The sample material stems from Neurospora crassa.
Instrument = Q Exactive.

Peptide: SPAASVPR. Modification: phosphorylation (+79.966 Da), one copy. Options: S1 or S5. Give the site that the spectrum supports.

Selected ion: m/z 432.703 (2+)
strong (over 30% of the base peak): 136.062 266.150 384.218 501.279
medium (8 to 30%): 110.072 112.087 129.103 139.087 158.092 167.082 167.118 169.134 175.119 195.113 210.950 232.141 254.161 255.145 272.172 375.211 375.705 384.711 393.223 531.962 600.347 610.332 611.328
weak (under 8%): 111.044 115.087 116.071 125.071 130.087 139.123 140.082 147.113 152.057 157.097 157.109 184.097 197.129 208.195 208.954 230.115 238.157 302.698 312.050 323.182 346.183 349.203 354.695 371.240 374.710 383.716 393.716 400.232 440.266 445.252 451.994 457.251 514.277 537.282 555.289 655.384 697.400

It sits on S1: S[+79.9663]PAASVPR. Compatible with y7^2+ at 349.203, y6 at 600.347 and y7 at 697.400: S1. Not compatible: S5.

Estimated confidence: 0.99
Explained peaks: y1 175.119 | y2 272.172 | y3 371.240 | y6 600.347 | y7 697.400 | y7^2+ 349.203 | y1-H2O 157.109 | y1-NH3 158.092 | y2-H2O 254.161 | y2-NH3 255.145 | y4-H2O 440.266 | b2-H3PO4 167.082 | parent-H3PO4^2+ 383.716 | imm R-NH3 112.087